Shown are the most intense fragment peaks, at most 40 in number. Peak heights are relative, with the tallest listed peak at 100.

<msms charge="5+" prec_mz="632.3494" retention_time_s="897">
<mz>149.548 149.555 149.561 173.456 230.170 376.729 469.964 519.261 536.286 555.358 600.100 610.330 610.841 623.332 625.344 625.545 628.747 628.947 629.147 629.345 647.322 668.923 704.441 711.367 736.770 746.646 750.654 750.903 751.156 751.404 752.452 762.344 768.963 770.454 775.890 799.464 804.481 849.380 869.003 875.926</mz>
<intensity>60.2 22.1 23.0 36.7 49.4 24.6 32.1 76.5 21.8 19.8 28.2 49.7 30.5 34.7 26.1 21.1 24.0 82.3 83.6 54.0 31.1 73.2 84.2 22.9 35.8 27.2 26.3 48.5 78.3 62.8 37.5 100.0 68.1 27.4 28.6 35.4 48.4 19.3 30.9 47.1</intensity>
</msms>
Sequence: [TMT6plex]-SSDQDSTNK[TMT6plex]EAEAAGVK[TMT6plex]PAGVRPR, probability 0.99
Modifications: a TMT 6/10/11-plex tag on the N-terminus, a TMT 6/10/11-plex tag on K9 and a TMT 6/10/11-plex tag on K17
Molecular formula: C124[13C]12H228N37[15N]3O45
Calculated mass: 3156.7096 Da
Mass error: +0.3 ppm
Intensity explained: 66%
Bonds covered: 12 of 23
From protein: Ankyrin repeat and SAM domain-containing protein 1A (ANKS1A, Q92625)
Organism: Homo sapiens
Precursor neutral mass: 3156.711 Da
Order not fixed by the main ion series: S1-D3, N8-K9, A14-V16, P18-R24
What each peak is:
ion	m/z
y7	752.452
y7^2+	376.729
y8^2+	555.358
y11^2+	668.923
y12^2+	704.441
y12^3+	469.964
y13^2+	768.963
y14^2+	804.481
y15^2+	869.003
y17^3+	736.770
y18^3+	770.454
y19^3+	799.464
b3	519.261
b4	647.322
b5	762.344
b6	849.380
b9^2+	711.367
b10^2+	775.890
b12^2+	875.926
parent-H2O^5+	628.747
parent-NH3^5+	628.947
intact tag	230.170
parent-NH3^5+ iso1	629.147
parent-NH3^5+ iso2	629.345

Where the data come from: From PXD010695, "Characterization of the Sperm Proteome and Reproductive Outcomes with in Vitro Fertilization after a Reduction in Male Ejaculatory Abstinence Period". The sample was obtained from Homo sapiens. The peptides come from proteins digested with trypsin. Acquisition: HCD on Orbitrap Fusion.